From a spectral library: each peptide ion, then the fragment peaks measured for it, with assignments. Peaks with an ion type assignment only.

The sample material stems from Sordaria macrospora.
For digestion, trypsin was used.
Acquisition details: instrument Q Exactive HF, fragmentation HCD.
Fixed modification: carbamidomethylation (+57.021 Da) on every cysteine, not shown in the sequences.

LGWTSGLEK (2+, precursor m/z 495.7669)
84.045 7 <imm(E-H2O)>, 84.082 11 <imm(K-NH3)>, 86.097 100 <imm(L/I)>, 102.055 3 <imm(E)>, 129.103 16 <y1-H2O+>, 130.087 8 <y1-NH3+>, 143.118 11 <a2+>, 147.113 10 <y1+>, 159.092 61 <imm(W)>, 171.114 13 <b2+>,
215.140 3 <internal-LE-CO>, 243.136 2 <internal-LE>, 244.108 7 <internal-GW>, 258.145 8 <y2-H2O+>, 276.157 8 <y2+>, 389.240 3 <y3+>, 446.261 8 <y4+>, 533.294 16 <y5+>, 616.324 2 <y6-H2O+>, 634.342 22 <y6+>,
820.413 8 <y7+>, 877.439 17 <y8+>
How sure: very high

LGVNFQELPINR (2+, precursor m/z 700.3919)
101.071 9 <imm(Q)>, 120.081 35 <imm(F)>, 171.113 12 <b2+>, 175.119 10 <y1+>, 214.119 9 <internal-VN>, 271.140 8 <internal-GVN>, 289.161 8 <y2+>, 384.227 9 <b4+>, 482.271 12 <y4-NH3+>, 499.300 100 <y4+>,
612.384 55 <y5+>, 741.420 61 <y6+>, 852.454 10 <y7-NH3+>, 869.493 58 <y7+>, 1016.549 46 <y8+>, 1113.578 9 <y9-NH3+>, 1130.590 37 <y9+>
How sure: very high